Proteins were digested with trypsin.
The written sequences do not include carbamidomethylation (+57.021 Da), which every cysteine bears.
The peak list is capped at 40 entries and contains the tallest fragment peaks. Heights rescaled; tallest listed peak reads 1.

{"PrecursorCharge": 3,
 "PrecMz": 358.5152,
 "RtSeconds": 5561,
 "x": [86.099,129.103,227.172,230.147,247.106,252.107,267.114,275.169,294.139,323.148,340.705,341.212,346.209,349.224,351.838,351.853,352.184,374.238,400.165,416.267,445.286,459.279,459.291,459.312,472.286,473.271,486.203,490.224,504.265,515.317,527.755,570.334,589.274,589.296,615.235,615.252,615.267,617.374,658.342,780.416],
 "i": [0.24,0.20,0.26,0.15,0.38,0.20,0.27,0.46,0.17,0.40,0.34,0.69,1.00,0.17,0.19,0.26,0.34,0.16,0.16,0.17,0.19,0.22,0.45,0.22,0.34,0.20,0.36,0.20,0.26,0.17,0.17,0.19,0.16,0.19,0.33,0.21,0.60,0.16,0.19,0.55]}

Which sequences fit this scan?
NHAYEIAQK
Match probability: 0.98

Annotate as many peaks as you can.
immonium L/I (86.099), y1-H2O (129.103), y4^2+ (230.147), b2 (252.107), y2 (275.169), b3 (323.148), y3 (346.209), y4 (459.291), b4 (486.203), y5-H2O (570.334), b5 (615.252)

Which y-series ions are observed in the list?
y2, y3 and y4.

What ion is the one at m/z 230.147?
That's y4^2+ at m/z 230.147, in other words the last 4 residues (IAQK), charge 2+.